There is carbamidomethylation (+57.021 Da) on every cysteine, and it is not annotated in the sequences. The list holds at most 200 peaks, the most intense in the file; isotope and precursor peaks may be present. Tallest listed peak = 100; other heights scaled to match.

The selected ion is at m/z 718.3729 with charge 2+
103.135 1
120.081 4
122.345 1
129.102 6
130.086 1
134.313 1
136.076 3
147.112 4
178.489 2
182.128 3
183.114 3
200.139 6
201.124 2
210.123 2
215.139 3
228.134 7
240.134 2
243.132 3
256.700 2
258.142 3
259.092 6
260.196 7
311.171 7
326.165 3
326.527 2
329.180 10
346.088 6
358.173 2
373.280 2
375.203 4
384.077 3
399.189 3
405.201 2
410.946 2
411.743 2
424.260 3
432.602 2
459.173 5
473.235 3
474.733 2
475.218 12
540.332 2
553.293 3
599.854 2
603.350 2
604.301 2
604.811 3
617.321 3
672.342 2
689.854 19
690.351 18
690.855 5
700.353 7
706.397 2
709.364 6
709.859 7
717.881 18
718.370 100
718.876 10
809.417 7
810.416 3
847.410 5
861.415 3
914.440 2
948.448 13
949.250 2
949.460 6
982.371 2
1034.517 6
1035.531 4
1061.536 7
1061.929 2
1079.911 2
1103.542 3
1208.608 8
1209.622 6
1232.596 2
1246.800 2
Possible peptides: {"QVFITETPRCGK": "near certain"}
Molecular formula: C62H102N18O19S; Monoisotopic mass: 1434.7289 Da; Precursor error: +1.6 ppm
Peak labels:
| m/z | ion |
|---|---|
| 120.081 | imm F |
| 129.102 | y1-H2O |
| 130.086 | y1-NH3 |
| 147.112 | y1 |
| 200.139 | a2 |
| 210.123 | b2-H2O |
| 228.134 | b2 |
| 358.173 | b3-NH3 |
| 375.203 | b3 |
| 474.733 | y8^2+ |
| 604.811 | y10^2+ |
| 617.321 | y5 |
| 700.353 | b6-H2O |
| 709.364 | parent-H2O^2+ |
| 709.859 | parent-NH3^2+ |
| 718.370 | parent^2+ |
| 718.876 | parent^2+ 13C |
| 847.410 | y7 |
| 948.448 | y8 |
| 949.460 | y8 13C |
| 1061.536 | y9 |
| 1208.608 | y10 |
| 1232.596 | b10 |

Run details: The sample: run type: standard. These are HCD spectra. The sample consists of synthetic peptides.